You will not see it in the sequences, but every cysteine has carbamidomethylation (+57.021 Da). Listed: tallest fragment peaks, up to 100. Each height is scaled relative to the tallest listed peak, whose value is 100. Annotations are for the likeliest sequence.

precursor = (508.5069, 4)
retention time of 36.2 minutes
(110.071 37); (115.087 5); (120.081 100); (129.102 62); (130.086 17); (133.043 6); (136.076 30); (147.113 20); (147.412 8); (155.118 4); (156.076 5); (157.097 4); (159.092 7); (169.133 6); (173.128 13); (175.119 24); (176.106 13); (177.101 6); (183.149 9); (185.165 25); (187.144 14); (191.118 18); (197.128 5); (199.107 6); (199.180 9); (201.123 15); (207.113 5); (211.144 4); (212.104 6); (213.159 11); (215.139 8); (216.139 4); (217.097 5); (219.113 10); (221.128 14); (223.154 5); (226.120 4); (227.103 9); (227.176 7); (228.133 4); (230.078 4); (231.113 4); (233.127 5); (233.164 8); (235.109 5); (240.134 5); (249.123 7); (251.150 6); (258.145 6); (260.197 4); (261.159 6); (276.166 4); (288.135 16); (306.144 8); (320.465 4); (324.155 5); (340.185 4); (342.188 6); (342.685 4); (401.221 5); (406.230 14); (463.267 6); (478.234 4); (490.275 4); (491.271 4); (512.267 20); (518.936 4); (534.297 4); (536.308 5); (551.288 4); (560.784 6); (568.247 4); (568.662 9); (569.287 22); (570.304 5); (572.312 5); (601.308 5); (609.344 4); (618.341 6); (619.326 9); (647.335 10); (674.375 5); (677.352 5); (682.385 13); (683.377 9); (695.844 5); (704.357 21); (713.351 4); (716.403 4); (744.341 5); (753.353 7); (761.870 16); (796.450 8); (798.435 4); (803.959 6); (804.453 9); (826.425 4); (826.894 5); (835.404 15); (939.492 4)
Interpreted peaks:
y1 +R 175.119
y2 +T 276.166
y4+++ +HL 176.106
y6++ +RE 406.230
y8++ +PD 512.267
y9++ +N 569.287
y11++ +GV 647.335
y12++ +N 704.357
y13++ +D 761.870
y14++ +F 835.404
b2 +FT 249.123
b13++ 753.353
y12-NH3++ 695.844
y14-NH3++ 826.894
b2-H2O 231.113
b13-H2O++ 744.341
a2 221.128
imm(H) 110.071
imm(F) 120.081
Peptide matches:
* FTIFDNGVNPDREHLTR - near certain
Modifications: none
Elemental formula: C89H135N27O28
Theoretical neutral mass: 2029.9970 Da
Error: +0.7 ppm
Observed mass: 2029.998 Da

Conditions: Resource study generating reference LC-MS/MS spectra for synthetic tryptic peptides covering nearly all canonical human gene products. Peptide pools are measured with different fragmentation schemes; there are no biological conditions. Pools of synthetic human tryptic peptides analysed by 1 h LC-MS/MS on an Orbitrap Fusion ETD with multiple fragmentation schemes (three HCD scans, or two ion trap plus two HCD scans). Experimental condition: run type: standard. Fragmentation type: HCD. Material: synthetic peptides.